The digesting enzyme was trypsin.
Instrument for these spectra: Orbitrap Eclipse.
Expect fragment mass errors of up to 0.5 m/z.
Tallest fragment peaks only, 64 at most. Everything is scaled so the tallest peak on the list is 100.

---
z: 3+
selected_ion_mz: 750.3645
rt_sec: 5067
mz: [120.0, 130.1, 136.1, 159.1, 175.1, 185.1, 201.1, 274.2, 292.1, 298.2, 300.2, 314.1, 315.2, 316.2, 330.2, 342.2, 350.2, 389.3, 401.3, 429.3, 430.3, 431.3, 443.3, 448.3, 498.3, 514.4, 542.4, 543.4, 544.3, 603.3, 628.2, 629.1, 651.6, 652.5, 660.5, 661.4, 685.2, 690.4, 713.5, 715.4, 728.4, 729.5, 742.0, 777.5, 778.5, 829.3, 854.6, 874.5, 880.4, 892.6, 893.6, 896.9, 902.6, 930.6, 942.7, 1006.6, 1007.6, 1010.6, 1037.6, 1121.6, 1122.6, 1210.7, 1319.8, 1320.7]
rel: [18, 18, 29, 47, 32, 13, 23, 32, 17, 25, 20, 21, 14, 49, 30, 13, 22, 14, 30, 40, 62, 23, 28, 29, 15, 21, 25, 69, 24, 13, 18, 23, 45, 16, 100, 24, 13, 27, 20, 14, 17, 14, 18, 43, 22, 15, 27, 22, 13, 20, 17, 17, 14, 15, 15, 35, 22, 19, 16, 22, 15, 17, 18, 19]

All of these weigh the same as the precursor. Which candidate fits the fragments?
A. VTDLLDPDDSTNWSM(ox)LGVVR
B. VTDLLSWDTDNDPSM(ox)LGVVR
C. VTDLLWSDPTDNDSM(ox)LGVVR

Answer: C

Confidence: 99%
Fragment assignments: 660.5 y12^2; 543.4 y5; 430.3 y4; 316.2 b3; 159.1 imm W; 651.6 y12-18^2; 777.5 y7; 429.3 b4; 1006.6 y9; 274.2 y2; 175.1 y1; 401.3 a4; 854.6 y15^2; 690.4 y6; 542.4 b5; 298.2 b3-18; 544.3 y5 isotope; 431.3 y4 isotope; 201.1 b2; 1121.6 y10; 778.5 y7 isotope; 1007.6 y9 isotope; 514.4 a5 or b9^2; 892.6 y8; 1319.8 y12; 728.4 b6; 1122.6 y10 isotope; 930.6 b8; 389.3 y7^2